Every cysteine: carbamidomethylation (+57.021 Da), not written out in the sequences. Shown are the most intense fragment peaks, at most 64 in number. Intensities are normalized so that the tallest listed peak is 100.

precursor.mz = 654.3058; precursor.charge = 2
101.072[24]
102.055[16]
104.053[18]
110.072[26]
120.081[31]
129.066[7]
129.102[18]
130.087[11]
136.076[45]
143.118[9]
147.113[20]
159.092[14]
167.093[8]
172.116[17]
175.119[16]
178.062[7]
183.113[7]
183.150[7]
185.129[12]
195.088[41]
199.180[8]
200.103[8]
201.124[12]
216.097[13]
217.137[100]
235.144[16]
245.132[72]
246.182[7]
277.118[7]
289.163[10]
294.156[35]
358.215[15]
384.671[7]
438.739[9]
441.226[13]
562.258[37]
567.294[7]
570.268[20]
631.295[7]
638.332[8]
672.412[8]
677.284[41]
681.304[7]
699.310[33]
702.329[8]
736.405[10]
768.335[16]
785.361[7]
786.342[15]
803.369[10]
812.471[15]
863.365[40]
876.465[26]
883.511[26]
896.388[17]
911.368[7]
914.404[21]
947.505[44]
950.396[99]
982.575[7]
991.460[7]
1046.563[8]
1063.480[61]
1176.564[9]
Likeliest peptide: MLLSWDSGENR
How sure: very strong
Modifications: none; Theoretical neutral mass: 1306.5976 Da; Cleavages seen: 8 of 10; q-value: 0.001; Protein match: Family with sequence similarity 91 member A1 (FAM91A1, A0A8V0XT61); Neutral mass: 1306.597 Da
Matched peaks: 102.055 -> E immonium; 104.053 -> M immonium; 159.092 -> W immonium; 175.119 -> y(1); 183.113 -> internal LS-H2O; 201.124 -> internal LS; 217.137 -> a(2); 245.132 -> b(2); 289.163 -> y(2); 358.215 -> b(3); 562.258 -> y(5); 677.284 -> y(6); 863.365 -> y(7); 950.396 -> y(8); 1063.480 -> y(9); 1176.564 -> y(10)

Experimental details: The protease here was trypsin. The measurements used Q Exactive as the mass spectrometer and HCD for fragmentation.